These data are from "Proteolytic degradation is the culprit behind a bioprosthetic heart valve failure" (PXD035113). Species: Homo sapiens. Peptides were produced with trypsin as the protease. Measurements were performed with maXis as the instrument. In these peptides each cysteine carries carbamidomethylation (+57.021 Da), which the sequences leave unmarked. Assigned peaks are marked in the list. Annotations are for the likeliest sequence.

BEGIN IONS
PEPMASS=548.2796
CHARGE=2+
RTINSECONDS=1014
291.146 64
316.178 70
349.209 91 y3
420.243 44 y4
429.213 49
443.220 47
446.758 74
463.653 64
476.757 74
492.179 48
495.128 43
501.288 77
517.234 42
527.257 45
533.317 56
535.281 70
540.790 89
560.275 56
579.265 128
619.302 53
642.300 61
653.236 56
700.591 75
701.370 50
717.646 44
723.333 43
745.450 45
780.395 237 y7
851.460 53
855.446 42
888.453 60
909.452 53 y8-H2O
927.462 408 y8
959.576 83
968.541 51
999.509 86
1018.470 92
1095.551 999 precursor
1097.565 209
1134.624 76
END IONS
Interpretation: PAFCSLATTK
Probability correct: 85%
Other candidates: something unlisted (prob. 15%)
Mods: only the fixed ones; Chemical formula: C48H78N12O15S; Intensity explained: 45%; Cleavages seen: 4 of 9; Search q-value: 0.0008; Protein: Complement C3 (C3, P01024); Residues: 870-879; Observed mass: 1094.545 Da; Cleavage: one end was not made by the enzyme; Residues whose order the peaks leave open: P1-A2, C4-L6, T8-K10